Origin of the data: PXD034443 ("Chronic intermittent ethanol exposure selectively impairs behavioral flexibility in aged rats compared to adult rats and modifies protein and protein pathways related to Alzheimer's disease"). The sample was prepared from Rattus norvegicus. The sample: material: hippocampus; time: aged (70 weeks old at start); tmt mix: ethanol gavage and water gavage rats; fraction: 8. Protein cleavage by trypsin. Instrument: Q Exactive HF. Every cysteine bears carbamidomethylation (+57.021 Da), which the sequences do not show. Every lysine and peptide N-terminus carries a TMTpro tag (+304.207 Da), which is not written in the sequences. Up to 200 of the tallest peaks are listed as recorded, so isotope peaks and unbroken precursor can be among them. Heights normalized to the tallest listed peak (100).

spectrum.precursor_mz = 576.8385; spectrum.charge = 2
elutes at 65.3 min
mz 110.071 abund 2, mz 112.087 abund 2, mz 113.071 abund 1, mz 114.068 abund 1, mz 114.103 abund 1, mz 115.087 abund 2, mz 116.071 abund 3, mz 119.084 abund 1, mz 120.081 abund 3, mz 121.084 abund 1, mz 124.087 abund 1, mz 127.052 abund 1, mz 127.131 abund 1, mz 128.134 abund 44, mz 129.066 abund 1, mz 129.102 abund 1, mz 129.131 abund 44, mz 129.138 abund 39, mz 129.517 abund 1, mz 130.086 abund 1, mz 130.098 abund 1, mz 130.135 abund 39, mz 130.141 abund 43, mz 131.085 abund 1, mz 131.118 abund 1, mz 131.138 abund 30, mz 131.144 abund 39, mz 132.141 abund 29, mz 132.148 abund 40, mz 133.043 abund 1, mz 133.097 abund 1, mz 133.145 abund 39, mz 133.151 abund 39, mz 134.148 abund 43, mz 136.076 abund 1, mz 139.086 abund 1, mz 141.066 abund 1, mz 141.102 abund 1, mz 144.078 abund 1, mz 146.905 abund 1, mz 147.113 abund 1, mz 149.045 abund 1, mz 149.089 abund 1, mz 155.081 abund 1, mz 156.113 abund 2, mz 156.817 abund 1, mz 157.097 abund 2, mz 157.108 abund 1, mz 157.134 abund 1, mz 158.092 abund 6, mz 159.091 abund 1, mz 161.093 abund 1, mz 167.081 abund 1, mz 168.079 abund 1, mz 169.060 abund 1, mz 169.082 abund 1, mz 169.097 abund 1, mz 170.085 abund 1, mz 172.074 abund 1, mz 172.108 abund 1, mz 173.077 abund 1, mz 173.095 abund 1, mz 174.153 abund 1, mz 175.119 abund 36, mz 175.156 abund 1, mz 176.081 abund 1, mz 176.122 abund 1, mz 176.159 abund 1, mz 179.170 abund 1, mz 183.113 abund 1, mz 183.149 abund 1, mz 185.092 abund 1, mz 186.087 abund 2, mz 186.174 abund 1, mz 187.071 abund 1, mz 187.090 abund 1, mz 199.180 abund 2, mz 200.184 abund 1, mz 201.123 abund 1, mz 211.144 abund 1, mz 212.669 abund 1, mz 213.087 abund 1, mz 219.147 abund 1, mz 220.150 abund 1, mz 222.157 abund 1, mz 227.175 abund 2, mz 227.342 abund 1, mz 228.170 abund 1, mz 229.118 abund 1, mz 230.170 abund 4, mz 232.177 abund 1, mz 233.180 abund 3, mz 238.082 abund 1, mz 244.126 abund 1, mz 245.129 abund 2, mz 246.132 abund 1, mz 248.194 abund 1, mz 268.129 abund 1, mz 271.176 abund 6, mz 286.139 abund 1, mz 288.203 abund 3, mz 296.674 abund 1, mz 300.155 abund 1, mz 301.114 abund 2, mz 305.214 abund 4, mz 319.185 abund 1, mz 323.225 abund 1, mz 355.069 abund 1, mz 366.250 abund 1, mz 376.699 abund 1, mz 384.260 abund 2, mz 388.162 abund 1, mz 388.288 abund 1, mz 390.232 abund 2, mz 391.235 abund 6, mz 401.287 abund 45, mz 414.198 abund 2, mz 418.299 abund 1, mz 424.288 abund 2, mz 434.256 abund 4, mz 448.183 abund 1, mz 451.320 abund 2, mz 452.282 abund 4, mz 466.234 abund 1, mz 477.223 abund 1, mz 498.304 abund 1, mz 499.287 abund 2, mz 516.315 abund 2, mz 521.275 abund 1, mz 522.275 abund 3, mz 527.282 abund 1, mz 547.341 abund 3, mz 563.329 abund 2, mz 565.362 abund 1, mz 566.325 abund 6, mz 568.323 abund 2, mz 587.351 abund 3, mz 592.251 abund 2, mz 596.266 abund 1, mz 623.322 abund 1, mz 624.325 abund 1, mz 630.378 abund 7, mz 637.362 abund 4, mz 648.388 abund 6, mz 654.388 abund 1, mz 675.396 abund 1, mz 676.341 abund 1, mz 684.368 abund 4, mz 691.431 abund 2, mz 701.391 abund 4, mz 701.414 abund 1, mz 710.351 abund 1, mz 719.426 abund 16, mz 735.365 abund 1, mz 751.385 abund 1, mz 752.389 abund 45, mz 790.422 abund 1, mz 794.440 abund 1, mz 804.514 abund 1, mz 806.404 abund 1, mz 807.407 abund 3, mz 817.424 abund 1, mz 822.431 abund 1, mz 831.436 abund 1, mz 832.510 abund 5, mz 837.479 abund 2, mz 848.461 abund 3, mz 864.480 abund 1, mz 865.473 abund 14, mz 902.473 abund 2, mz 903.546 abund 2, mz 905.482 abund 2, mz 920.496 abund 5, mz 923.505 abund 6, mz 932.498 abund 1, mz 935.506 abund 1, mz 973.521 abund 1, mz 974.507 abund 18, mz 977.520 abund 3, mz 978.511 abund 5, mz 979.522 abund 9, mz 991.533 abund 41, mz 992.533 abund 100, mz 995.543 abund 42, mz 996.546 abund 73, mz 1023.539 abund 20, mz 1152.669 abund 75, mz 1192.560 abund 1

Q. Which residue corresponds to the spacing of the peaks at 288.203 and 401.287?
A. The observed gap, 113.084, agrees with the residue mass of leucine or isoleucine (L/I), 113.084.

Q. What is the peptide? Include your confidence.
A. FNADLLR 0.99

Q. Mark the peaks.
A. 112.087 R-NH3 immonium, 120.081 F immonium, 121.084 F immonium isotope, 127.131 tag reporter, 128.134 tag reporter, 129.131 tag reporter, 129.138 tag reporter, 130.135 tag reporter, 130.141 tag reporter, 131.138 tag reporter, 131.144 tag reporter, 132.141 tag reporter, 132.148 tag reporter, 133.145 tag reporter, 133.151 tag reporter, 134.148 tag reporter, 157.108 y1-H2O, 158.092 y1-NH3, 175.119 y1, 176.122 y1 isotope, 271.176 y2-NH3, 288.203 y2, 300.155 internal ADL, 301.114 internal NAD, 305.214 cleaved tag, 384.260 y3-NH3, 401.287 y3, 414.198 internal NADL, 424.288 a1, 452.282 b1, 498.304 y4-H2O, 499.287 y4-NH3, 516.315 y4, 566.325 b2, 568.323 prec-NH3 2+, 587.351 y5, 637.362 b3, 684.368 y6-NH3, 701.391 y6, 735.365 b4-NH3, 752.389 b4, 837.479 a5, 865.473 b5, 1152.669 prec

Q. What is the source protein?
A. BMP/retinoic acid-inducible neural-specific protein 1 (Brinp1, Q925T8), residues 663 to 669.

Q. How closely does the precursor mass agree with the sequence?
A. The calculated m/z is 576.8385, so the error is +0.1 ppm.

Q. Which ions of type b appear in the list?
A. b1, b2, b3, b4 and b5.